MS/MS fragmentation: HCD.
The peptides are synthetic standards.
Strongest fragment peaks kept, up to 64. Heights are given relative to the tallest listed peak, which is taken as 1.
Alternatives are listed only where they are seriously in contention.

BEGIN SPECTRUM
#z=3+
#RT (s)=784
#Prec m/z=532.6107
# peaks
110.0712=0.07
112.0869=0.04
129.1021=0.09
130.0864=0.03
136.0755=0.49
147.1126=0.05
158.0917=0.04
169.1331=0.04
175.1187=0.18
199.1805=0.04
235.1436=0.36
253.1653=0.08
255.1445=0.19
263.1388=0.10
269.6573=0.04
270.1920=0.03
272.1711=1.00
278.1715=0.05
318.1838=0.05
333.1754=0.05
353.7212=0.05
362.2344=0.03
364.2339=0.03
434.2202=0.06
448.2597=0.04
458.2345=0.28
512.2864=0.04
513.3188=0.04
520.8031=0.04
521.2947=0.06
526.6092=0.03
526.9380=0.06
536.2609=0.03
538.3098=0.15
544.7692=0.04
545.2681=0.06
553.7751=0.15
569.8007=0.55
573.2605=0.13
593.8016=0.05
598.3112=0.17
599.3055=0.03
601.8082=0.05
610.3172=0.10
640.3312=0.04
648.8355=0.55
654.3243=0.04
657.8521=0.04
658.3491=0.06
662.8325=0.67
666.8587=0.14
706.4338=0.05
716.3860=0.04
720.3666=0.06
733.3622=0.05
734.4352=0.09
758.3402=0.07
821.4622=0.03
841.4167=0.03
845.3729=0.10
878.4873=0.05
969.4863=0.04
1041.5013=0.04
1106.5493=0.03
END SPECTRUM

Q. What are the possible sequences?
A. LRERPVSGQDGEPR
How sure: 99%

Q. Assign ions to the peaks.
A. 112.0869 R-17 immonium | 158.0917 y1-17 | 175.1187 y1 | 253.1653 b2-17 | 255.1445 y2-17 | 269.6573 b4-17(2+) | 270.1920 b2 | 272.1711 y2 | 278.1715 b4(2+) | 318.1838 b5-17(2+) | 448.2597 b8(2+) | 458.2345 y4 | 512.2864 b9(2+) | 526.6092 precursor-18(3+) | 526.9380 precursor-17(3+) | 538.3098 b4-17 | 569.8007 b10(2+) | 573.2605 y5 | 598.3112 b11(2+) | 599.3055 y11(2+) | 654.3243 b12-17(2+) | 662.8325 b12(2+) | 733.3622 y13-17(2+) | 734.4352 b6-17 | 758.3402 y7 | 821.4622 b7-17 | 845.3729 y8 | 878.4873 b8-17 | 1041.5013 y10

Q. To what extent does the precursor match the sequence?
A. m/z calculated: 532.6131. Resulting error: -4.6 ppm.